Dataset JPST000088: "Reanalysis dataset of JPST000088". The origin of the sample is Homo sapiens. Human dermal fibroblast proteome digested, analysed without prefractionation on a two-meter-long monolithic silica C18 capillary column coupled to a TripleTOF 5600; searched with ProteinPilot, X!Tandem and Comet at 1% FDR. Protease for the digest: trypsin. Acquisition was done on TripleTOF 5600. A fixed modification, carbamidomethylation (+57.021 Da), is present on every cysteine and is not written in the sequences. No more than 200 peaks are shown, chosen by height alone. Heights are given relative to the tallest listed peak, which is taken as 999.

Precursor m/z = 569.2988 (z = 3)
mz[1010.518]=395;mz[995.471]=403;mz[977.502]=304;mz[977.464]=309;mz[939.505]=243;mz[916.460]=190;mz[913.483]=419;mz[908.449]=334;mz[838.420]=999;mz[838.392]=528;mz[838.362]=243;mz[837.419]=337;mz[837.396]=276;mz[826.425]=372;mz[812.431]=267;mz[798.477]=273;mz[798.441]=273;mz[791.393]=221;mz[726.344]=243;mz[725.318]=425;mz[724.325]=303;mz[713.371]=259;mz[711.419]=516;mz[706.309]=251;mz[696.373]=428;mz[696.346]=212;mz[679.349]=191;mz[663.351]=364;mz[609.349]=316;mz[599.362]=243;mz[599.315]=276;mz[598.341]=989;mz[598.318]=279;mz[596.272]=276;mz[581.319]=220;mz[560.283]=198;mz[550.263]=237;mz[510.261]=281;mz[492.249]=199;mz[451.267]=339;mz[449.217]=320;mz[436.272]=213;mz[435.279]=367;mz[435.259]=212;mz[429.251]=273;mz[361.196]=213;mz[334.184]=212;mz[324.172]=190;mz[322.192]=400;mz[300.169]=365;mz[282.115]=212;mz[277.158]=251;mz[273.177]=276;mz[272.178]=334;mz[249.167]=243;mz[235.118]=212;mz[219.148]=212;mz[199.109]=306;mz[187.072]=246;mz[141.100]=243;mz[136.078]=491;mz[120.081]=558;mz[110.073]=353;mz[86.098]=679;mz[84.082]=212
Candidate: ATISHVSPDSLYLFR, probability 99%
Formula: C78H120N20O23; Calculated mass: 1704.8835 Da; Intensity explained: 38%; Bonds covered: 9 of 14; Neutral mass: 1704.875 Da
Ions assigned: 86.098 Imm-L/I; 110.073 Imm-H; 120.081 Imm-F; 136.078 Imm-Y; 322.192 y2; 435.279 y3; 492.249 b5-H2O; 510.261 b5; 581.319 y4-NH3; 598.341 y4; 609.349 b6; 696.373 b7; 711.419 y5; 798.441 y6; 908.449 b9; 913.483 y7; 977.464 b10-H2O; 995.471 b10; 1010.518 y8